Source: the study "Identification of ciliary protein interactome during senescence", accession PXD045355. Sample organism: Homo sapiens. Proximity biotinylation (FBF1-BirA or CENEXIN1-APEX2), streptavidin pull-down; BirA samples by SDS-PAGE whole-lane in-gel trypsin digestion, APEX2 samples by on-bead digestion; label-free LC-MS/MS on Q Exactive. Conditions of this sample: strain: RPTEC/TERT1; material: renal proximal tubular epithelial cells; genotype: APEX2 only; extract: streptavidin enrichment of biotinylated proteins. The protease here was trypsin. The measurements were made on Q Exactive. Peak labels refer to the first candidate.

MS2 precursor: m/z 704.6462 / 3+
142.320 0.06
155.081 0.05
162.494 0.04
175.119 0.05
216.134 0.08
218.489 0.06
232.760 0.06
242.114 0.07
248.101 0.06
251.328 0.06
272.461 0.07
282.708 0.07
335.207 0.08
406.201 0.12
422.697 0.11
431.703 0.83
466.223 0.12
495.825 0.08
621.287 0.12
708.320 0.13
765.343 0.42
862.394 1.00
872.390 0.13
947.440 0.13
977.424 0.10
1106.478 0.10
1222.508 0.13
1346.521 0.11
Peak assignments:
* 155.08 = int PG
* 175.12 = y1
* 216.13 = b2
* 406.20 = y4
* 422.70 = y9-H2O++
* 431.70 = y9++
* 466.22 = y10-H2O++
* 621.29 = y6
* 708.32 = y7
* 765.34 = y8
* 862.39 = y9
* 872.39 = b8-H2O
* 977.42 = b9
* 1106.48 = b10
* 1222.51 = y13
Candidate peptides:
1. SKGDC[Carbamidomethyl]QTLSEGSPGSSQSGSR: 99%
Modifications: carbamidomethylation on C5 | Molecular formula: C80H134N28O37S | Intensity explained: 78% | Bond coverage: 10 of 20 | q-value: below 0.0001 | Protein: E3 ubiquitin-protein ligase TRIM37 (TRIM37, O94972) | Location: 786-806 | Neutral mass: 2110.917 Da